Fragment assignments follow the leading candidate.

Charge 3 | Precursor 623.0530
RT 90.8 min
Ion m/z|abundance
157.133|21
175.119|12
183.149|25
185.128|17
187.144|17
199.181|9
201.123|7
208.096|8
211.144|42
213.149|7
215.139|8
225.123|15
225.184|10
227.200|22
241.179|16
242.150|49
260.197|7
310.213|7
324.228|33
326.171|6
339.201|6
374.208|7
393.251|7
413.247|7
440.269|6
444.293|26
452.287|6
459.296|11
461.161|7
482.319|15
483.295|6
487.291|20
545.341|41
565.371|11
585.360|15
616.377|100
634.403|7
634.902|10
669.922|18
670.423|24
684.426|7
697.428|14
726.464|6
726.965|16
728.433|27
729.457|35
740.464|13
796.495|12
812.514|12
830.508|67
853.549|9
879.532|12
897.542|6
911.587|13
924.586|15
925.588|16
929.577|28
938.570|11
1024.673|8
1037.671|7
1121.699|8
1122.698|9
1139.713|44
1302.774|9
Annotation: 175.119: y1 | 444.293: y4 | 545.341: y5 | 616.377: y6 | 729.457: y7 | 830.508: y8 | 929.577: y9 | 1139.713: y11 | 1302.774: y12 | 585.360: y16^3+ | 242.150: b2 | 339.201: b3 | 452.287: b4 | 565.371: b5 | 728.433: b6 | 938.570: b8 | 1121.699: y11-H2O | 225.123: b2-NH3 | 157.133: internal-IA-CO | 183.149: internal-PL-CO | 185.128: internal-IA | 187.144: internal-TI-CO | 201.123: internal-VT | 211.144: internal-PL | 215.139: internal-TI | 310.213: internal-PLV | 324.228: internal-PLI | 374.208: internal-IYP | 487.291: internal-PLIY | 697.428: internal-PLIYPL | 1122.698: y11-H2O isotope
Candidates, best first:
#1 LQPLIYPLVTIATGVIR [99%]
Monoisotopic mass: 1866.1343 Da
Mass error: +1.6 ppm
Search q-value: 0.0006
Protein: Nucleolar complex protein 2 (Noc2, Q9VIF0)
Specificity: one end was not made by the enzyme
Order not shown by the fragments: P7-L8, G14-I16

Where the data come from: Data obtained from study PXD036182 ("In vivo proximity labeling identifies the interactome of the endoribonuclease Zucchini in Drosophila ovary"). The sample is from Drosophila melanogaster. The sample: material: ovary; genotype: transgenic Zucchini-TurboID; treatment: bait: Zucchini-TurboID; extract: streptavidin-enriched biotinylated peptides. Protease: trypsin. The instrument in this experiment was Orbitrap Eclipse; ions were fragmented by HCD.